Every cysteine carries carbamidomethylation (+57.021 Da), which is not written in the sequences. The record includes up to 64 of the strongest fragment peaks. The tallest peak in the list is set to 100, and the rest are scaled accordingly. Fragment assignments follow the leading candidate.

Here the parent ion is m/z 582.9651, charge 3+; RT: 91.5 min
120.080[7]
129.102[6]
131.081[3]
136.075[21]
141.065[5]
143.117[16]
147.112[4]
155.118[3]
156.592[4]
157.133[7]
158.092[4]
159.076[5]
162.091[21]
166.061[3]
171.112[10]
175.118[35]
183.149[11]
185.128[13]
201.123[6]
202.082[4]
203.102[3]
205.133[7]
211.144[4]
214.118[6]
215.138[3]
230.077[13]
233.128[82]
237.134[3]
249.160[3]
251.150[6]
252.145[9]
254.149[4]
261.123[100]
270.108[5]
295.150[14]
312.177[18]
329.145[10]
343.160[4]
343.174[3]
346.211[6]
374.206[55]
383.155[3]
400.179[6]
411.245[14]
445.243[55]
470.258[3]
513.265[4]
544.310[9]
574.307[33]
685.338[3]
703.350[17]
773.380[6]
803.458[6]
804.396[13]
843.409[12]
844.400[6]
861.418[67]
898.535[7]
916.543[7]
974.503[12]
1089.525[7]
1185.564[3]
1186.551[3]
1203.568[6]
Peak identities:
131.081,internal-GT-28
136.075,Imm-Y
141.065,internal-GT-18
143.117,internal-AV-28
156.592,y2(2+)
157.133,internal-AI-28
158.092,y1-17
159.076,internal-GT
162.091,a1
171.112,internal-AV
175.118,y1
185.128,internal-AI
202.082,internal-ND-28
214.118,internal-VN
230.077,internal-ND
233.128,a2
237.134,internal-VH
261.123,b2
295.150,y2-17
312.177,y2
329.145,internal-VND
343.160,internal-NDL
343.174,y5-18(2+)
346.211,a3
374.206,b3
400.179,internal-AVND
411.245,y3
445.243,b4
544.310,b5
574.307,y4
685.338,y5-18
703.350,y5
773.380,b7
804.396,y6
843.409,y7-18
844.400,y7-17
861.418,y7
974.503,y8
1089.525,y9
1185.564,y10-18
1186.551,y10-17
1203.568,y10
Top candidate: [+26.0157]-YAIAVNDLGTEYVHR
Certainty: 90%
Mods: an acetaldehyde adduct on the N-terminus
Theoretical neutral mass: 1745.8737 Da
Mass error: -0.1 ppm
Backbone bonds with an ion: 13 of 14
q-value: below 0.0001
Protein match: Glutaminase kidney isoform, mitochondrial (GLS, O94925)
Position in protein: 293-307
Neutral mass: 1745.873 Da

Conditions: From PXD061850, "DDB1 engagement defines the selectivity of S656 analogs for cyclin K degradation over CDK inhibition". The sample originates from Homo sapiens. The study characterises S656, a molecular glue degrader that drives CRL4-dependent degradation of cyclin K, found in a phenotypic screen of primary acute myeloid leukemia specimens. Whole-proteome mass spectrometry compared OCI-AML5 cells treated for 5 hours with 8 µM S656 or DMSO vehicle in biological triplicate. Digestion of the proteins employed trypsin. Spectra were recorded on Q Exactive HF using HCD fragmentation.